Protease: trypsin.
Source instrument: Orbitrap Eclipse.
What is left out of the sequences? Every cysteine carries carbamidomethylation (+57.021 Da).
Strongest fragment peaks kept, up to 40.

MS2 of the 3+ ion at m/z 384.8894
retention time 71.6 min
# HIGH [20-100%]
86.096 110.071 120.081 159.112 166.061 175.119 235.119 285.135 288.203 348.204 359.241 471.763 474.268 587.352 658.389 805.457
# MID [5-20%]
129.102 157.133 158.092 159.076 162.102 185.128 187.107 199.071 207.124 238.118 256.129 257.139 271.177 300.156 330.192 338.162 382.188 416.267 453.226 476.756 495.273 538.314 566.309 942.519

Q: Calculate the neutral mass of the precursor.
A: Taking the proton mass 1.00728 off the m/z and then multiplying by 3 gives 1151.646 Da.

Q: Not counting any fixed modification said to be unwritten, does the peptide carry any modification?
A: No modification to report.

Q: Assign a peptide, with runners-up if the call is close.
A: LPHFALDALR (confidence 0.99)

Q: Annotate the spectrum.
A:
ion	m/z
y7	805.457
internal-PH	235.119
y4	474.268
y3	359.241
L/I immonium	86.096
y1	175.119
H immonium	110.071
y6	658.389
F immonium	120.081
y2	288.203
internal-HF	285.135
b3	348.204
y8^2+	471.763
y5	587.352
internal-HF-28	257.139
b5	566.309
internal-PHFA	453.226
internal-PH-28	207.124
internal-PHF	382.188
b3-18	330.192
y1-17	158.092
b4	495.273
a5	538.314
y2-17	271.177
internal-AL-28	157.133
y8	942.519
internal-ALD	300.156
internal-AL	185.128

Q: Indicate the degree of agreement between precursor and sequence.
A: Calc. m/z 384.8890, error +1.1 ppm.

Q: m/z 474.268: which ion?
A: Ion y4 is the peak at m/z 474.268: the last 4 residues (DALR), charge 1+.

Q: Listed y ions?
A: y1, y2, y3, y4, y5, y6, y7 and y8.